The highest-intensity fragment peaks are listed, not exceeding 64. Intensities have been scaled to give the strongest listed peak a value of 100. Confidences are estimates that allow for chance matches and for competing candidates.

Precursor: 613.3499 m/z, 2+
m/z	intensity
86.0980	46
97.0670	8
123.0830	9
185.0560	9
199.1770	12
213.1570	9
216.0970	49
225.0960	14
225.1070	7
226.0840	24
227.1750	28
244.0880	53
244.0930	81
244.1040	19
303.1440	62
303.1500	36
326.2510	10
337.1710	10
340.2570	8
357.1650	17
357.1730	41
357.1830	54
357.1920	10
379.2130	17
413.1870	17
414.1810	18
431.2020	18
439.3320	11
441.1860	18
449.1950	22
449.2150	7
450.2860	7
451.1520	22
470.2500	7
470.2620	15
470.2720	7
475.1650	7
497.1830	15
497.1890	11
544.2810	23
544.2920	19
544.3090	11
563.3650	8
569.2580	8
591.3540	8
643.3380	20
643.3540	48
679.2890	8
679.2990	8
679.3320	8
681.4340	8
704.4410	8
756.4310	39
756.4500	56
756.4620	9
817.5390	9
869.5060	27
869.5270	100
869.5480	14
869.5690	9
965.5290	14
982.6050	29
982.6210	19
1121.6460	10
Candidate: NEIILVLQHF
Estimated confidence: very high
Modified residues: none
Elemental formula: C58H92N14O15
Calculated mass: 1224.6867 Da
Mass error: -1.2 ppm
Share of listed intensity explained: 47%
Cleavages seen: 7 of 9
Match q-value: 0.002
Protein's organism: Homo sapiens
Residues the ladder does not order: N1-E2, H9-F10
What each peak is:
- y7, 869.5270
- b2, 244.0930
- y2, 303.1440
- a2, 216.0970
- y5, 643.3540
- immonium L/I, 86.0980
- b3, 357.1730
- y6, 756.4310
- y8, 982.6050
- internal II, 227.1750
- b2-H2O, 226.0840
- y4, 544.2920
- y3, 431.2020
- y3-NH3, 414.1810
- b4, 470.2620
- internal LV, 213.1570
- internal IIL, 340.2570

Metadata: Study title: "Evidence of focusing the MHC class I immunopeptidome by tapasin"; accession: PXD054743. This one is from Homo sapiens. Experimental condition: strain: LCL 721.220; material: B-lymphoblast cell line; genotype: HLA-B*44:05 with tapasin; extract: MHC class I immunoaffinity purified peptides, acid eluted; fraction: 1. Peptides analyzed as is, no protease digest. Measurements were performed with TripleTOF 5600 as the instrument.